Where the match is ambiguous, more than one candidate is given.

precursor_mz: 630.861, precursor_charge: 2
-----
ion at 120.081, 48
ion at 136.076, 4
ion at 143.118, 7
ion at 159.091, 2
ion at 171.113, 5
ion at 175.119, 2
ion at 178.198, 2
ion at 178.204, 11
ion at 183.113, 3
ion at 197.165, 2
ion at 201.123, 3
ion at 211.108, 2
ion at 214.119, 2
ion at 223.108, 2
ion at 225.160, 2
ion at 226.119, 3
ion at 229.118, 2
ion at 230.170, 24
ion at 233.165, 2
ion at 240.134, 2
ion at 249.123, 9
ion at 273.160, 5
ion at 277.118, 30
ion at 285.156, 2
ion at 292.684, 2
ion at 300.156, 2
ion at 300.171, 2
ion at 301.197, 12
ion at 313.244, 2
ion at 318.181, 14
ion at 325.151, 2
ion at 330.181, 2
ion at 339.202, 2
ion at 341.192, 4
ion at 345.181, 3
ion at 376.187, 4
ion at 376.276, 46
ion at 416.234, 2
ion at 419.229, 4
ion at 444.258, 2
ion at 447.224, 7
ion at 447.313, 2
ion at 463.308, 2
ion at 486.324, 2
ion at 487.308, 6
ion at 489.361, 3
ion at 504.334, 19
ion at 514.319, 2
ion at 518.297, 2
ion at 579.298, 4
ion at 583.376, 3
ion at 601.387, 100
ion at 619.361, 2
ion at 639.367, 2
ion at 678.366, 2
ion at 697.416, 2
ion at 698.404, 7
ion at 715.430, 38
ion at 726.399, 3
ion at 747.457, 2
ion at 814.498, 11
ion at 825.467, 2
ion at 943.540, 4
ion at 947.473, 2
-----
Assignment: GLFEVNPQK(tmt)
Confidence: very strong
Modified residues: a TMT 6/10/11-plex tag on K9 | Monoisotopic mass: 1259.7077 Da | Matched intensity: 79% | Bond coverage: 7 of 8 | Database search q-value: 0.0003 | Source protein: Adipocyte plasma membrane-associated protein (Apmap, Q9D7N9) | Position in protein: 170-178 | Protein's organism: Mus musculus | Neutral mass: 1259.707 Da | Residues the ladder does not order: G1-L2
Identified fragments:
* 376.276 = y1
* 504.334 = y2
* 601.387 = y3
* 715.430 = y4
* 814.498 = y5
* 943.540 = y6
* 171.113 = b2
* 318.181 = b3
* 447.224 = b4
* 486.324 = y2-H2O
* 487.308 = y2-NH3
* 583.376 = y3-H2O
* 697.416 = y4-H2O
* 698.404 = y4-NH3
* 300.171 = b3-H2O
* 143.118 = a2
* 419.229 = a4
* 201.123 = internal-EV-CO
* 211.108 = internal-EV-H2O
* 214.119 = internal-VN
* 226.119 = internal-PQ
* 229.118 = internal-EV
* 249.123 = internal-FE-CO
* 277.118 = internal-FE
* 376.187 = internal-FEV
* 120.081 = imm(F)
* 230.170 = tag ion

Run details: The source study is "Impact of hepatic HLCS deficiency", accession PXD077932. The sample material stems from Mus musculus. Sample conditions: run type: fraction series; material: liver; genotype: Hlcs floxed; time: 24 h fasted; tmt mix: eGFP-injected control and iCre-injected Hlcs liver knockout; fraction: 14. Proteolytic enzyme: trypsin. Spectra from Orbitrap Fusion Lumos, fragmentation method HCD.